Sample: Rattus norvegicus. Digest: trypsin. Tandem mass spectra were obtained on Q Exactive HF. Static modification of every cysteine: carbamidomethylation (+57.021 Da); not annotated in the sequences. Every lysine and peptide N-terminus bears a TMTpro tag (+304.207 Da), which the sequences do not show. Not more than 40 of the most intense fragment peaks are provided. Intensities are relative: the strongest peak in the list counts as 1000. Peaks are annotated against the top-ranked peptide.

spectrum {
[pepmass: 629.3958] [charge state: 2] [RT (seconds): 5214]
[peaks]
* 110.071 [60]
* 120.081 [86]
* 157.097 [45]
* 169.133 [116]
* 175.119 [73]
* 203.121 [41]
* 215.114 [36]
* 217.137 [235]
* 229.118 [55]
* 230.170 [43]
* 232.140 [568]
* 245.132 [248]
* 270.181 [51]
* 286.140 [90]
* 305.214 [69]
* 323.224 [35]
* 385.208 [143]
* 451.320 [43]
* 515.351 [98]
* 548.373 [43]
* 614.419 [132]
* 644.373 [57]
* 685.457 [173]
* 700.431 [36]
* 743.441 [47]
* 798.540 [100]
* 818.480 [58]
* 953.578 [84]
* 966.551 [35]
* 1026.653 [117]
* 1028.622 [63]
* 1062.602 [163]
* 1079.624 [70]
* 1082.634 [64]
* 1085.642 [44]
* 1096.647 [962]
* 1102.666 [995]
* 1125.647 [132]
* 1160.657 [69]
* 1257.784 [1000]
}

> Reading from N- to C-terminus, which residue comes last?
R = arginine.

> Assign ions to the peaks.
mz,ion
1257.784,precursor
232.140,y2
685.457,b4
614.419,b3
1026.653,b7
798.540,b5
515.351,b2
286.140,int. LDG
175.119,y1
305.214,whole tag
644.373,y6
743.441,y7
215.114,y2-NH3

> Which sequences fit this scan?
PLVALLDGR
Chance of being right: 99%

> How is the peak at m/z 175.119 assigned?
The m/z 175.119 peak is y1, meaning the last residue (R), charge 1+.